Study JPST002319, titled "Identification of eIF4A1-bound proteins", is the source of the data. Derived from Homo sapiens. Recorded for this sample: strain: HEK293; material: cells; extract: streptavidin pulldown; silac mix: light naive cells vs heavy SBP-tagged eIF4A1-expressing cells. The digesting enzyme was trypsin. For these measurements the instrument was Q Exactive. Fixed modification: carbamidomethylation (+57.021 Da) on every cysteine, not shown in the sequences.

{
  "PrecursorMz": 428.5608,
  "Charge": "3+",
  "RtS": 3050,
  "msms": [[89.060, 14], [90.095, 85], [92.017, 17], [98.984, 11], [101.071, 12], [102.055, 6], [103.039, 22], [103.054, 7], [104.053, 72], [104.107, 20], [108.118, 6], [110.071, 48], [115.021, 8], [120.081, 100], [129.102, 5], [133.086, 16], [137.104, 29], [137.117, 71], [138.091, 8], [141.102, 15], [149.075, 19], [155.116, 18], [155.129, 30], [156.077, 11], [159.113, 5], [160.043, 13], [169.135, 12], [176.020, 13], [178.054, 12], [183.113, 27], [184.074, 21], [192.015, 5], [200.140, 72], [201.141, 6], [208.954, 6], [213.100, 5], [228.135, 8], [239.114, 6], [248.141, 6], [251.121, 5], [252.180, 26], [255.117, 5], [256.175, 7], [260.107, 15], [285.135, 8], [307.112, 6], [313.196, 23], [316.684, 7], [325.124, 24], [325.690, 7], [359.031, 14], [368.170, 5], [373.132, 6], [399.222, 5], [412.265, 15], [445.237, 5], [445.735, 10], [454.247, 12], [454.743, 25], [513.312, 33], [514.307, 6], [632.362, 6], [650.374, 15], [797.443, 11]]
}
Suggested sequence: NLMQFHTVGTK[+8.0142]
ID confidence: 0.99
Other candidates: none
Modifications: a heavy SILAC label on K11
Formula: C50[13C]6H90N14[15N]2O16S
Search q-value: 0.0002
Protein's organism: Homo sapiens
Observed mass: 1282.661 Da
Order not fixed by the main ion series: N1-L2, M3-Q4
Interpreted peaks: Q immonium at 101.07, M immonium at 104.05, H immonium at 110.07, F immonium at 120.08, y1-H2O at 137.12, y1 at 155.13, a2 at 200.14, b2 at 228.14, int. HT at 239.11, y2 at 256.18, int. MQ at 260.11, int. FH at 285.14, y3 at 313.20, y6-H2O²⁺ at 316.68, y6²⁺ at 325.69, y7²⁺ at 399.22, y4 at 412.27, y8-H2O²⁺ at 454.25, y8-NH3²⁺ at 454.74, y5 at 513.31, y6-H2O at 632.36, y6 at 650.37, y7 at 797.44